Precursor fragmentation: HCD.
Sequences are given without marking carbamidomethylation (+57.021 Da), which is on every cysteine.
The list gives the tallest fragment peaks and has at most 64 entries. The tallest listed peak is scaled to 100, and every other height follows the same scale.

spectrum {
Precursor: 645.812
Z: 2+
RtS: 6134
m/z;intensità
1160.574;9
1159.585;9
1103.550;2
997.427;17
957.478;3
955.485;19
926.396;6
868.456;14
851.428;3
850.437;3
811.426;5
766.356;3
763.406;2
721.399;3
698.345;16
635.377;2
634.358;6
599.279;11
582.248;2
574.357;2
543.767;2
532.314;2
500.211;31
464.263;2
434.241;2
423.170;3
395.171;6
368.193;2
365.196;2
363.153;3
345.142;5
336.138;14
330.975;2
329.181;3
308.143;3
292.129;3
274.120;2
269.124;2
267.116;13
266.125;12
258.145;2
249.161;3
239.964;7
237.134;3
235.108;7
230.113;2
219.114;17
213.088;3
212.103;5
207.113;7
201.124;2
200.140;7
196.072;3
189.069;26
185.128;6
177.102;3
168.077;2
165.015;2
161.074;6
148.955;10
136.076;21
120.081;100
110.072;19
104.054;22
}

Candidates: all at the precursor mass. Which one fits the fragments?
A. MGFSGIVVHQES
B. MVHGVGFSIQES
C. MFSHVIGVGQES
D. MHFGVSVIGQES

A, MGFSGIVVHQES. Number of matched b and y ions: 11 for A, 2 for B, 2 for C and 2 for D.

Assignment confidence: 99%
Matched peaks: 120.081 [immonium F]; 500.211 [y4]; 189.069 [b2]; 104.054 [immonium M]; 110.072 [immonium H]; 955.485 [y9]; 698.345 [y6]; 868.456 [y8]; 336.138 [b3]; 266.125 [HQ internal]; 599.279 [y5]; 1159.585 [y11]; 235.108 [FS internal]; 207.113 [FS-CO internal]; 161.074 [a2]; 395.171 [HQE internal]; 811.426 [y7]; 345.142 [y3-H2O]; 851.428 [y8-NH3]; 292.129 [GFS internal]; 423.170 [b4]; 237.134 [VH internal]; 850.437 [y8-H2O]; 308.143 [a3]; 363.153 [y3]; 365.196 [VHQ internal]; 258.145 [SGI internal]; 274.120 [GFS-H2O internal]; 464.263 [VVHQ internal]; 582.248 [y5-NH3]